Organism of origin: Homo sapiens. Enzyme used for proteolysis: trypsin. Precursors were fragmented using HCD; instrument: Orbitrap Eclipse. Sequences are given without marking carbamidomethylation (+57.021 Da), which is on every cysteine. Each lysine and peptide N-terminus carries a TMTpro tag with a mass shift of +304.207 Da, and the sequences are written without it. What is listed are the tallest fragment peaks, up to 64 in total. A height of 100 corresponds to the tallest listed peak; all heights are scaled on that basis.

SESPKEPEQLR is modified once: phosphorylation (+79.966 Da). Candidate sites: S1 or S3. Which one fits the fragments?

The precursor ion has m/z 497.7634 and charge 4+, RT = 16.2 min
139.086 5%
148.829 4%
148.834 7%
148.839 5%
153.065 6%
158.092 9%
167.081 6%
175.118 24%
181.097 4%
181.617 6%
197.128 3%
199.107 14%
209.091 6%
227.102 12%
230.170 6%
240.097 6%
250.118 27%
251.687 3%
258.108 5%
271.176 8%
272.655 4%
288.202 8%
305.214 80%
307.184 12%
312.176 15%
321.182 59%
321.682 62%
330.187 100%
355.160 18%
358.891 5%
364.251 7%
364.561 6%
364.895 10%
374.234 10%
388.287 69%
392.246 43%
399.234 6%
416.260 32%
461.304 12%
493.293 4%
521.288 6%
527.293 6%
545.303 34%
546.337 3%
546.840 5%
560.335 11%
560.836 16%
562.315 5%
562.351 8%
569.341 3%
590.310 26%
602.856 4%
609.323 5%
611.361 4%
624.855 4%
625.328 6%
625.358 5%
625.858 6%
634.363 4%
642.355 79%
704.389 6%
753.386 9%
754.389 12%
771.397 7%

SES[Phospho]PKEPEQLR, modified at S3. Placement on S3 fits b1+ at 392.246 and b2+ at 521.288; placement on S1 does not.

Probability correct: 99%
Assigned peaks:
  175.12 y1+
  288.20 y2+
  416.26 y3+
  545.30 y4+
  642.36 y5+
  321.68 y5++
  771.40 y6+
  392.25 b1+
  521.29 b2+
  609.32 b5++
  158.09 y1-NH3+
  271.18 y2-NH3+
  399.23 y3-NH3+
  527.29 y4-H2O+
  625.33 y5-NH3+
  753.39 y6-H2O+
  590.31 b3-H3PO4+
  560.34 b5-H3PO4++
  624.86 b6-H3PO4++
  364.25 a1+
  493.29 a2+
  355.16 int PEQ
  305.21 cleaved tag
  560.84 b5-H3PO4++ isotope
  625.36 b6-H3PO4++ isotope
  625.86 b6-H3PO4++ 2nd isotope